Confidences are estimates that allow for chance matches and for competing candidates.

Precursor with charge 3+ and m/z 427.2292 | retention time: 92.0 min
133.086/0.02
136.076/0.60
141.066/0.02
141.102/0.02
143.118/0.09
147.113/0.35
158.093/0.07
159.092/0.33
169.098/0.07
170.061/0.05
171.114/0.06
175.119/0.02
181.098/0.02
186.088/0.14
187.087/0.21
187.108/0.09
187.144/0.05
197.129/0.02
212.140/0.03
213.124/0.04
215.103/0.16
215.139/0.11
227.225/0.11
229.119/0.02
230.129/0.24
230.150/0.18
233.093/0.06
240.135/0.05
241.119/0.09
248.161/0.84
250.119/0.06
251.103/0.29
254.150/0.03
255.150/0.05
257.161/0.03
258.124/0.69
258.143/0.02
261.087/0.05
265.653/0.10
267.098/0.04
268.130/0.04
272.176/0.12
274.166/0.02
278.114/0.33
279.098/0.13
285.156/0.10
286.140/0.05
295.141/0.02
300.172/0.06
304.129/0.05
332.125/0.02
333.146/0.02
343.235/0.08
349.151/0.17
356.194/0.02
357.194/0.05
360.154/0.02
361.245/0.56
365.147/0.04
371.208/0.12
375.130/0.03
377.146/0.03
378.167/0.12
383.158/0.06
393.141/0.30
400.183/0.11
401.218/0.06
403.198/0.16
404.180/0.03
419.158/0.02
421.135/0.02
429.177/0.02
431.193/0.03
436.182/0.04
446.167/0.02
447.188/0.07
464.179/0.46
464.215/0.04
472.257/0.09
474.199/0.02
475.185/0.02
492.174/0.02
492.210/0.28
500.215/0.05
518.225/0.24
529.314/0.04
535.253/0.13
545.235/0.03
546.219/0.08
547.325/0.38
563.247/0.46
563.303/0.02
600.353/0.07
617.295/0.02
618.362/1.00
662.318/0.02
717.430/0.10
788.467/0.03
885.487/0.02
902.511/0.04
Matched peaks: 136.08 -> imm. Y | 143.12 -> internal AV-CO | 147.11 -> y1 | 158.09 -> internal NA-CO | 159.09 -> imm. W | 171.11 -> internal AV | 186.09 -> internal NA | 187.11 -> a2 | 187.14 -> internal LT-CO | 197.13 -> internal LT-H2O | 215.10 -> b2 | 215.14 -> internal LT | 230.13 -> internal AW-CO | 230.15 -> y2-H2O | 248.16 -> y2 | 250.12 -> internal YN-CO | 251.10 -> internal DY-CO | 258.12 -> internal AW | 265.65 -> y4-NH3²⁺ | 272.18 -> internal WL-CO | 274.17 -> y4²⁺ | 278.11 -> internal YN | 279.10 -> internal DY | 285.16 -> internal NAV | 300.17 -> internal WL | 343.24 -> y3-H2O | 349.15 -> internal YNA | 356.19 -> internal NAVA | 357.19 -> internal VAW | 360.15 -> b3-H2O | 361.25 -> y3 | 371.21 -> internal AWL | 378.17 -> b3 | 393.14 -> internal DYN | 401.22 -> internal WLT | 464.18 -> internal DYNA | 464.22 -> a4 | 472.26 -> internal AWLT | 474.20 -> b4-H2O | 475.19 -> b4-NH3 | 492.21 -> b4 | 529.31 -> y4-H2O | 535.25 -> a5 | 545.24 -> b5-H2O | 546.22 -> b5-NH3 | 547.33 -> y4 | 563.25 -> b5 | 600.35 -> y5-H2O | 618.36 -> y5 | 662.32 -> b6 | 717.43 -> y6 | 788.47 -> y7 | 885.49 -> y8-NH3 | 902.51 -> y8
Call: VDYNAVAWLTK (very high, 99%)
Modified residues: none
Chemical formula: C60H90N14O17
Theoretical neutral mass: 1278.6608 Da
Backbone bonds with an ion: 9 of 10
From protein: Myosin-11a isoform X1 (myh11a, A0A8M9QFE6)
Protein's organism: Danio rerio
Neutral mass: 1278.666 Da

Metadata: Sample origin: Danio rerio. The protease here was trypsin. Fragmentation mode: HCD.